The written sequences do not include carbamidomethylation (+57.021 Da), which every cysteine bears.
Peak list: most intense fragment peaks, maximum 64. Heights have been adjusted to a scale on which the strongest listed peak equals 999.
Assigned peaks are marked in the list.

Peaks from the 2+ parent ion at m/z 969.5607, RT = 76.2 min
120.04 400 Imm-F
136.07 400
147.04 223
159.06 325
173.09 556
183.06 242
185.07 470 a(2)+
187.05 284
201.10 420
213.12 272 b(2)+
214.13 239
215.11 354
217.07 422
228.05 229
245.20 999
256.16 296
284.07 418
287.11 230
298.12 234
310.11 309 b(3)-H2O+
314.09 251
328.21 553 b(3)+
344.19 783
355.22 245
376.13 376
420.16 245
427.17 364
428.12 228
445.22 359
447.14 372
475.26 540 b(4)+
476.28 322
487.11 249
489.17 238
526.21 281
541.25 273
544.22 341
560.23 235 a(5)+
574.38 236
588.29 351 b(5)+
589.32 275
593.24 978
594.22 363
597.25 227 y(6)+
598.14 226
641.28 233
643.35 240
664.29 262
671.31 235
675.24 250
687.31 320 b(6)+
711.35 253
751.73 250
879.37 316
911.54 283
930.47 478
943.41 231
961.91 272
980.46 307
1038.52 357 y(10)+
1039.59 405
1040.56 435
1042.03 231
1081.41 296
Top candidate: LVDFLVNVQSILNAASVK(+8.01) (0.60)
Measured neutral mass: 1937.107 Da

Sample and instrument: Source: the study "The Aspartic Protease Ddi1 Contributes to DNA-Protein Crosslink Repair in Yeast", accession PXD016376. Material from Saccharomyces cerevisiae was analysed. The sample: material: chromatin fraction. The proteins underwent trypsin digestion. Mass spectrometer: Orbitrap Fusion. Fragmentation method: HCD. Fragments were measured at unit resolution, so match them within 0.5 m/z.